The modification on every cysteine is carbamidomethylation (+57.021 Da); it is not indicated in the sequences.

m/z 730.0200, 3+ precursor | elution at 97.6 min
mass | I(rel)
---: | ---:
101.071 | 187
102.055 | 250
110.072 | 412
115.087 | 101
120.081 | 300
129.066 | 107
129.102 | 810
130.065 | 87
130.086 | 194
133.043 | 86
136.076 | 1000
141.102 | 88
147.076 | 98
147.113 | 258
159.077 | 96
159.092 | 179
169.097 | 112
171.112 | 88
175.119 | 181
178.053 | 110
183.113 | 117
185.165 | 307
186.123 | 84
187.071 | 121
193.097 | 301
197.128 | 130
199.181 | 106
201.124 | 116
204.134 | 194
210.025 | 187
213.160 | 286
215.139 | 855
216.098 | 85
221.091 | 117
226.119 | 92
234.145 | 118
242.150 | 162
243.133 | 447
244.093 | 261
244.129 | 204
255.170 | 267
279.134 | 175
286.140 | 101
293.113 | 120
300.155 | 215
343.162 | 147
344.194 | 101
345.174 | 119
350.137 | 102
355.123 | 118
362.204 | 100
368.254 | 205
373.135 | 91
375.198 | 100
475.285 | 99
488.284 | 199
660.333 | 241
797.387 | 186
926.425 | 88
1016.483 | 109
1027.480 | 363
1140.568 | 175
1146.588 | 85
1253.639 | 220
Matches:
1) IEGYEDQ(deam)VLITEHGDLGNGK (prob. 75%)
2) IEGYEDQVLITEHGDLGNGK via the M+1 peak (prob. 25%)
Deamidation and a 13C precursor both add about 1 Da.
Protein match: F-actin-capping protein subunit alpha-2 (CAPZA2, P47755)
Ions assigned, assuming the first:
- Y immonium, 136.08
- a(2)+, 215.14
- y(1)-H2O+, 129.10
- b(2)+, 243.13
- H immonium, 110.07
- y(10)+, 1027.48
- int. VL-CO, 185.17
- int. GY-CO, 193.10
- int. VL, 213.16
- y(1)+, 147.11
- E immonium, 102.06
- y(7)+, 660.33
- y(12)+, 1253.64
- b(3)+, 300.16
- y(5)+, 488.28
- y(2)+, 204.13
- y(1)-NH3+, 130.09
- y(8)+, 797.39
- y(11)+, 1140.57
- int. GDLG, 343.16
- int. EG, 187.07
- int. YE, 293.11
- int. GY, 221.09
- int. EGY, 350.14
- int. GDL, 286.14
- y(4)+, 375.20
- int. EG-CO, 159.08
- int. LG, 171.11
- y(9)+, 926.43
- y(2)-H2O+, 186.12

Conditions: Sample species: Homo sapiens. Recorded for this sample: material: peripheral blood mononuclear cells; treatment: inflammatory stimulation; extract: cytoplasmic protein fraction; method: Q Exactive, shotgun LC-MS/MS. Digestion enzyme: trypsin. Note that fragmentation was by HCD.